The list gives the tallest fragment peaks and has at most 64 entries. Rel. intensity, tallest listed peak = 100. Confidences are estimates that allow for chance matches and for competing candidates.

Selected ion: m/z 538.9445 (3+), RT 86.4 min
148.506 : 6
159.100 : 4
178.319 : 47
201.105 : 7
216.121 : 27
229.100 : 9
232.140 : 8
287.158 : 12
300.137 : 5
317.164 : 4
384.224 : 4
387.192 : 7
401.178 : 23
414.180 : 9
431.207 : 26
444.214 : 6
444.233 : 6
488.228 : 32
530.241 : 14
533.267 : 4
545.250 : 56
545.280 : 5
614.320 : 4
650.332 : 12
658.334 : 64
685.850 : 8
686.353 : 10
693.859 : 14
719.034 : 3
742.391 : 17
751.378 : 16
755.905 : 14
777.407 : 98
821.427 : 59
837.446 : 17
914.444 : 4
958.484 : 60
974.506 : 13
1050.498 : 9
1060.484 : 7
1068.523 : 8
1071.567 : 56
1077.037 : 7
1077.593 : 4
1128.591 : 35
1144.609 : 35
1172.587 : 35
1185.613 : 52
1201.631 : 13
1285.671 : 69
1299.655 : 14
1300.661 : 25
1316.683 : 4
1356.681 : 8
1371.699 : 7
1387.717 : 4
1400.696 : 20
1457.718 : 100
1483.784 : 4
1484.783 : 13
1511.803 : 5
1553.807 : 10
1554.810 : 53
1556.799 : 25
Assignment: LEGGGGPAPPPAPPSTGR
Confidence in the match: 80%
Annotation:
  159.100 z1
  216.121 z2
  232.140 y2
  317.164 z3
  533.267 parent-NH3(3+)
  614.320 y6
  650.332 z15(2+)
  658.334 y15(2+)
  751.378 y17(2+)
  1128.591 z12
  1144.609 y12
  1185.613 z13
  1201.631 y13
  1299.655 c15
  1300.661 z15+H
  1356.681 z16
  1400.696 c16
  1457.718 c17

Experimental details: The sample was taken from Homo sapiens. Recorded for this sample: method: Orbitrap Fusion Lumos, trypsin digest, EThcD. The enzyme used for digestion was trypsin. Fragmentation type: EThcD.